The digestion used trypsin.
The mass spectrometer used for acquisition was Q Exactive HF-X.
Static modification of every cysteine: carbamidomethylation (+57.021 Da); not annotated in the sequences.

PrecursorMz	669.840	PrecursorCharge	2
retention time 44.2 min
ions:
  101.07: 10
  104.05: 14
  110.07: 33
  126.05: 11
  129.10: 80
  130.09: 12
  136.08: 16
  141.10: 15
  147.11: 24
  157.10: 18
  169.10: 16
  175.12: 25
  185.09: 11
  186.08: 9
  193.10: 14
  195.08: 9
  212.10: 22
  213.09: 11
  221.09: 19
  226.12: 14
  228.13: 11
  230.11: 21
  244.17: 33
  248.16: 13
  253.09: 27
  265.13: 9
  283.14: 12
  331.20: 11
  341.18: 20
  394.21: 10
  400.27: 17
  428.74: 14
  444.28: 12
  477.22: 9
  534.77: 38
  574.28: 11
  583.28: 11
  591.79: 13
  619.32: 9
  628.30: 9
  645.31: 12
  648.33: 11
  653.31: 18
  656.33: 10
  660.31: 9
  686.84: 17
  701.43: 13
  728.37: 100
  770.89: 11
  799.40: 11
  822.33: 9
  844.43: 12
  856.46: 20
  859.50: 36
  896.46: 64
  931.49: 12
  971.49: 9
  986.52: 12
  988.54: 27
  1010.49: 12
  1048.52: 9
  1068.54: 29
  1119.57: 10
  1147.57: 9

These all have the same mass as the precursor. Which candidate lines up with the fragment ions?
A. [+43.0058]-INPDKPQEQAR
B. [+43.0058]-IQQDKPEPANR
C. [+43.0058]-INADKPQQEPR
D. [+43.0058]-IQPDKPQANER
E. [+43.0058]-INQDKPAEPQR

A ([+43.0058]-INPDKPQEQAR).

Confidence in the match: 0.85
Assigned peaks: 101.07: Imm-Q | 129.10: a1 | 157.10: b1 | 175.12: y1 | 341.18: int. PDK | 428.74: y7^2 | 534.77: y9^2 | 583.28: y10-17^2 | 591.79: y10^2 | 728.37: y6 | 856.46: y7 | 971.49: y8 | 1068.54: y9